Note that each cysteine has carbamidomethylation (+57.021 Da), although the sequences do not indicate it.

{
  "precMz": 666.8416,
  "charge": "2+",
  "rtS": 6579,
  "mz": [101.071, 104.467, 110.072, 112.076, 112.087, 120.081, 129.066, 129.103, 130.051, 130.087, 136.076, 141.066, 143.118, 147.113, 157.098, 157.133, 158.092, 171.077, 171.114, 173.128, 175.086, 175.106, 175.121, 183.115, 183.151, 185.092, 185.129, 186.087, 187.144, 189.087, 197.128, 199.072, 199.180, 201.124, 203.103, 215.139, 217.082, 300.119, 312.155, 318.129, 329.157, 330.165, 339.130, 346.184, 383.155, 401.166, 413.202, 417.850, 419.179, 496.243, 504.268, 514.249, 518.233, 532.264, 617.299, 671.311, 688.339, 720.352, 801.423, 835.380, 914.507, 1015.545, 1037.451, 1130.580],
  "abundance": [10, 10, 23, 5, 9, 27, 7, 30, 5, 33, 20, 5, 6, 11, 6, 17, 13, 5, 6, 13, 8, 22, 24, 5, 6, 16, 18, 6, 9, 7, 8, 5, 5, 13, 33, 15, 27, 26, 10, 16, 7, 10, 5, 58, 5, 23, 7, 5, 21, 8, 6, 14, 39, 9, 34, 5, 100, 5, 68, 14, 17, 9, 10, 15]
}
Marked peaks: 175.121 = y1, 346.184 = y3, 518.233 = y5, 617.299 = y6, 688.339 = y7, 801.423 = y8, 914.507 = y9, 1130.580 = y11, 203.103 = b2, 318.129 = b3, 419.179 = b4, 532.264 = b5, 158.092 = y1-NH3, 329.157 = y3-NH3, 671.311 = y7-NH3, 185.092 = b2-H2O, 300.119 = b3-H2O, 401.166 = b4-H2O, 514.249 = b5-H2O, 175.106 = a2, 504.268 = a5, 129.103 = internal VG-CO, 143.118 = internal AV-CO, 157.098 = internal VG, 157.133 = internal IA-CO, 171.114 = internal AV, 185.129 = internal IA, 187.144 = internal TL-CO, 189.087 = internal TD-CO, 197.128 = internal TL-H2O, 199.072 = internal TD-H2O, 215.139 = internal TL, 217.082 = internal TD, 312.155 = internal DTL-H2O, 330.165 = internal DTL, 112.087 = Imm-R-NH3
Leading candidate: TTDTLIAVGDNGR [99%]
Modified residues: none
Calculated mass: 1331.6681 Da
Precursor mass error: +0.4 ppm
Share of listed intensity explained: 72%
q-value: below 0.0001
Protein: DNA topoisomerase 4 subunit A (parC, A0ABR4RCH6)
Location: 571-583
Stretches of unproven order: G9-D10, N11-G12

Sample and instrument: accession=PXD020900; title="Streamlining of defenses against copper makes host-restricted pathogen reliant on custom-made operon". Derived from Bordetella bronchiseptica. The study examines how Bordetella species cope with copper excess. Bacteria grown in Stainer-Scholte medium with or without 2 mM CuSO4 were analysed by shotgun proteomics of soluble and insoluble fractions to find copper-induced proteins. Conditions of this sample: material: cells; medium: Stainer-Scholte medium. Digestion protease: trypsin. Spectrometer: Q Exactive.